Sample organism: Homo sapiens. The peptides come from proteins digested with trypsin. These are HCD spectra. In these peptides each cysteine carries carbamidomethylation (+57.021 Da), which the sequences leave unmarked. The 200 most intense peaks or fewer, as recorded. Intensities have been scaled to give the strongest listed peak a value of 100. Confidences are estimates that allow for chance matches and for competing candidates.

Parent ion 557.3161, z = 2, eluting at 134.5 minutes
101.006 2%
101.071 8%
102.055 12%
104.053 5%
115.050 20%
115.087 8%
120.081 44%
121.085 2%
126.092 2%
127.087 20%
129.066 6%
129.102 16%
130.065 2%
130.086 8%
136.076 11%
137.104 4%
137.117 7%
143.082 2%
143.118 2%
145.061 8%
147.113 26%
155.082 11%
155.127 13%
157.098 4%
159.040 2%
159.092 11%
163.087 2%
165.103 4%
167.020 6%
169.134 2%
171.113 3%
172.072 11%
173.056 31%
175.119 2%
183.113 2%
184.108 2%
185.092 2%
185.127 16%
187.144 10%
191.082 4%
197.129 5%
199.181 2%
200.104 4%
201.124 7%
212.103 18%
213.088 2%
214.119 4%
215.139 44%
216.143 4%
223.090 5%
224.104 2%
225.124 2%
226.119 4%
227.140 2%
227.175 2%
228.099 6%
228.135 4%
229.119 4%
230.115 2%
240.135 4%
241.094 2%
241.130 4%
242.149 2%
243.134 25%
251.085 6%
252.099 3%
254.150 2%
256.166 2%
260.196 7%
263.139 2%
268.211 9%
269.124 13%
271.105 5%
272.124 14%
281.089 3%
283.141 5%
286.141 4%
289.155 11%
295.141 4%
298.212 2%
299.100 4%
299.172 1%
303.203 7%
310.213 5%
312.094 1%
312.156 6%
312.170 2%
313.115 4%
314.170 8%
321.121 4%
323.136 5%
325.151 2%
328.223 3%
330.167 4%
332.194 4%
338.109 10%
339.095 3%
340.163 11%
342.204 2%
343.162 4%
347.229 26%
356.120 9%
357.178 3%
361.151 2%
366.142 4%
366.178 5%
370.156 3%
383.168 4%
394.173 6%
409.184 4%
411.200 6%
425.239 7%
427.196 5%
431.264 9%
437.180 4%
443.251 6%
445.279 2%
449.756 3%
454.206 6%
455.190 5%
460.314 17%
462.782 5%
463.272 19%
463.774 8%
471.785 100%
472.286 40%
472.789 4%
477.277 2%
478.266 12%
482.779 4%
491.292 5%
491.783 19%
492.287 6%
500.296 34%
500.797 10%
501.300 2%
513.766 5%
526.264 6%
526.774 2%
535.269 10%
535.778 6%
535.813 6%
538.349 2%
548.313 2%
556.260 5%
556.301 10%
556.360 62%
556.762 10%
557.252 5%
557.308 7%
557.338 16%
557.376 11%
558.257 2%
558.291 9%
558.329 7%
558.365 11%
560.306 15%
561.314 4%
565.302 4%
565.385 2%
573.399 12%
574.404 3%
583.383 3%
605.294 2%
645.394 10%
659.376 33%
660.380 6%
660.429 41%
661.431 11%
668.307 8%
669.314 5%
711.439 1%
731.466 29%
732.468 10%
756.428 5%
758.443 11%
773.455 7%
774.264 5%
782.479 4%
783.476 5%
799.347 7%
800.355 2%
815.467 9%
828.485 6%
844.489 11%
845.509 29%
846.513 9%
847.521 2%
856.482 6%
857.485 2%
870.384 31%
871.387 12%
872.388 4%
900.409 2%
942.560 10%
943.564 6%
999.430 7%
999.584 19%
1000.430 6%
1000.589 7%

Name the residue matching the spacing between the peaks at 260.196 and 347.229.
Between the peaks lies a gap of 87.033, matching serine (S), for which the residue mass is 87.032.

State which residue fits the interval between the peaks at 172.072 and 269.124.
The observed gap, 97.052, agrees with the residue mass of proline (P), 97.053.

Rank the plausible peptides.
[Carbamyl]-AGPNASIISLK [99%]

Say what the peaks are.
471.785 (y9 2+) | 660.429 (y6) | 472.286 (y9 2+ iso1) | 500.296 (y10 2+) | 731.466 (y7) | 845.509 (y8) | 347.229 (y3) | 147.113 (y1) | 115.050 (b1) | 999.584 (y10) | 491.783 (y10-NH3 2+) | 463.272 (y9-NH3 2+) | 460.314 (y4) | 129.102 (y1-H2O) | 269.124 (b3) | 573.399 (y5) | 340.163 (GPNA internal) | 661.431 (y6 iso1) | 172.072 (b2) | 942.560 (y9) | 732.468 (y7 iso1) | 500.797 (y10 2+ iso1) | 846.513 (y8 iso1) | 463.774 (y9-NH3 2+ iso1) | 130.086 (y1-NH3) | 260.196 (y2) | 1000.589 (y10 iso1) | 943.564 (y9 iso1) | 828.485 (y8-NH3) | 492.287 (y10-NH3 2+ iso1) | 454.206 (b5) | 283.141 (PNA internal) | 491.292 (y10-H2O 2+) | 462.782 (y9-H2O 2+) | 437.180 (b5-NH3) | 472.789 (y9 2+ iso2) | 383.168 (b4) | 241.130 (a3) | 366.142 (b4-NH3) | 574.404 (y5 iso1) | 501.300 (y10 2+ iso2) | 548.313 (parent-H2O 2+) | 847.521 (y8 iso2)

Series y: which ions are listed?
y1, y2, y3, y4, y5, y6, y7, y8, y9 and y10.